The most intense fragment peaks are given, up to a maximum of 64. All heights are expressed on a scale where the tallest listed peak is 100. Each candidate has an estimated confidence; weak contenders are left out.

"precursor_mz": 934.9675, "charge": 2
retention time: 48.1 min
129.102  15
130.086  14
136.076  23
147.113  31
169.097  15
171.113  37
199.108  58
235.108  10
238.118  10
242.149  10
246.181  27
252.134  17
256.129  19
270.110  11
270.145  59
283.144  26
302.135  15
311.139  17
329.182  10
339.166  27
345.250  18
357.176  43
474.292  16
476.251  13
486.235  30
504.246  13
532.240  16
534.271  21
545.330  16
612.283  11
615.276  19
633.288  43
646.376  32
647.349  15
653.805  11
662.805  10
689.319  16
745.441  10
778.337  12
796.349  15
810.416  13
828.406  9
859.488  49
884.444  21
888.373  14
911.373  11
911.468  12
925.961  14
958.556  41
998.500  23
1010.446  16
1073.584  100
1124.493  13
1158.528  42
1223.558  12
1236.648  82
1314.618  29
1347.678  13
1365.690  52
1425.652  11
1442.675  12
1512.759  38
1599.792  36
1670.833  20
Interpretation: TPASFEYN(deam)VNVTAEVVK (0.99)
Mods: deamidation on N8
Theoretical neutral mass: 1867.9204 Da
Source protein: Fructose-bisphosphate aldolase class 2 (fbaA, Q55664)
Protein positions: 114-130
Species: Synechocystis sp.
Neutral mass: 1867.920 Da
Identified fragments: y1-H2O+ 129.102 | y1-NH3+ 130.086 | imm. Y 136.076 | y1+ 147.113 | internal PA 169.097 | a2+ 171.113 | b2+ 199.108 | internal SF 235.108 | internal PAS-H2O 238.118 | a3+ 242.149 | y2+ 246.181 | b3-H2O+ 252.134 | internal PAS 256.129 | b3+ 270.145 | internal TAE 302.135 | a4+ 329.182 | b4-H2O+ 339.166 | y3+ 345.250 | b4+ 357.176 | y4+ 474.292 | a5+ 476.251 | b5-H2O+ 486.235 | b5+ 504.246 | internal PASFE 532.240 | y5+ 545.330 | b6-H2O+ 615.276 | b6+ 633.288 | y6+ 646.376 | y7+ 745.441 | b7-H2O+ 778.337 | b7+ 796.349 | y8+ 859.488 | y16++ 884.444 | b8+ 911.373 | p-H2O++ 925.961 | y9+ 958.556 | b9+ 1010.446 | y10+ 1073.584 | b10+ 1124.493 | b11+ 1223.558 | y11+ 1236.648 | y12-H2O+ 1347.678 | y12+ 1365.690 | y13+ 1512.759 | y14+ 1599.792 | y15+ 1670.833

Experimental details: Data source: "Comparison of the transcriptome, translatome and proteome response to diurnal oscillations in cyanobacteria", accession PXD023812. The sample under study is from Synechocystis sp. PCC 6803 substr. GT-I. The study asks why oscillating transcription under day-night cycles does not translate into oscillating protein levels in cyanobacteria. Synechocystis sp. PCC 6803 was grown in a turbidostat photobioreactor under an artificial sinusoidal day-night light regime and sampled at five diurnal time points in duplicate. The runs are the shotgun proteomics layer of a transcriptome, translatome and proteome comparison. Digestion was done with trypsin. The spectra come from Q Exactive HF, and fragmentation was by HCD.